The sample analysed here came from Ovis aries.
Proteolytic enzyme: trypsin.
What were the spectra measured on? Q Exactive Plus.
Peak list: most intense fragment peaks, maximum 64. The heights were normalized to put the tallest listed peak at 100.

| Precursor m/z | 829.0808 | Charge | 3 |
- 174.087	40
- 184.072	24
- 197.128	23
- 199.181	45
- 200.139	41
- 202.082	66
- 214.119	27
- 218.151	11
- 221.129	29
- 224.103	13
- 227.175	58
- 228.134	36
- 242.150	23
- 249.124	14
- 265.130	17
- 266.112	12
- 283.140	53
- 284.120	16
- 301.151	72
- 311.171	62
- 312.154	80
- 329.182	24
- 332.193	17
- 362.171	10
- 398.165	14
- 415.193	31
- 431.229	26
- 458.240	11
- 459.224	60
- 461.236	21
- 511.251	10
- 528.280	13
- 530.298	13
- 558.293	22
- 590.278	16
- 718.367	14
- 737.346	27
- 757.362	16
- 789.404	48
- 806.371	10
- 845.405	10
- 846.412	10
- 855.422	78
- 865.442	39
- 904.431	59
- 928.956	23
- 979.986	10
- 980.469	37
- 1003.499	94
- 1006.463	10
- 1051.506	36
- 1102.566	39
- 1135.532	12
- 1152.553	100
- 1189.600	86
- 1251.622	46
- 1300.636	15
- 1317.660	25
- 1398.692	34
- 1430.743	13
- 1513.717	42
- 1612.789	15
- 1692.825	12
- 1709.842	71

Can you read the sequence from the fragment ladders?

Precursor m/z 829.0808 at 3+ works out to 2484.221 Da neutral mass.

y series | from C-terminus | start H2O + H+ (19.018):
y2 218.151: +199.133 = maybe A + K; order not shown
y3 332.193: +114.042 = N
y4 461.236: +129.043 = E
y5 590.278: +129.042 = E
y6 737.346: +147.068 = F
y7 865.442: +128.096 = K
y8 980.469: +115.027 = D
y9 1051.506: +71.037 = A
y10 1152.553: +101.047 = T
y11 1251.622: +99.069 = V
y12 1398.692: +147.070 = F
y13 1513.717: +115.025 = D
y14 1612.789: +99.072 = V
y15 1709.842: +97.053 = P
Step from the final y ion to the whole peptide (MH+): 775.39 = unidentified residues

b series (read from the N-terminus; start 1.007, a proton):
b2 202.082: +201.075 = maybe N + S; order not shown
b3 301.151: +99.069 = V
b4 415.193: +114.042 = N
b5 528.280: +113.087 = L/I

Between the cleavages of b 528.280 and y 1709.842, by the precursor mass: 248.11 = maybe F + T; order not shown

What the steps support is <201.075>VNL<248.11>PVDFVTADKFEEN<199.133>; they leave the rest open. I and L are not distinguished.

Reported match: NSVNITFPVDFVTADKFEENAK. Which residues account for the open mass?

NS accounts for the 201.075 gap (calc. 201.075).
TF accounts for the 248.11 gap (calc. 248.116).
AK accounts for the 199.133 gap (calc. 199.132).
Calculated mass 2484.217 Da; observed 2484.221 Da.

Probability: 0.99
Identified fragments: y10 at 1152.55; int(PVD) at 312.15; y15^2+ at 855.42; b3 at 301.15; y15 at 1709.84; b2 at 202.08; int(NIT-H2O) at 311.17; int(FPVD) at 459.22; b3-H2O at 283.14; y11 at 1251.62; y13 at 1513.72; y2-H2O at 200.14; a2 at 174.09; y7 at 865.44; y8 at 980.47; int(NI) at 228.13; y9 at 1051.51; y12 at 1398.69; b4 at 415.19; int(TF-CO) at 221.13; y6 at 737.35; int(VN) at 214.12; b2-H2O at 184.07; int(NIT) at 329.18; y16^2+ at 928.96; int(PV) at 197.13; int(PVDFV) at 558.29; y4 at 461.24; y3 at 332.19; y13^2+ at 757.36; b3-NH3 at 284.12; y5 at 590.28; y14 at 1612.79; b4-NH3 at 398.17; int(TF) at 249.12; b5 at 528.28; y15-NH3 at 1692.83; y10-NH3 at 1135.53; y2 at 218.15; b5-NH3 at 511.25; y15-H2O^2+ at 846.41; int(VDF) at 362.17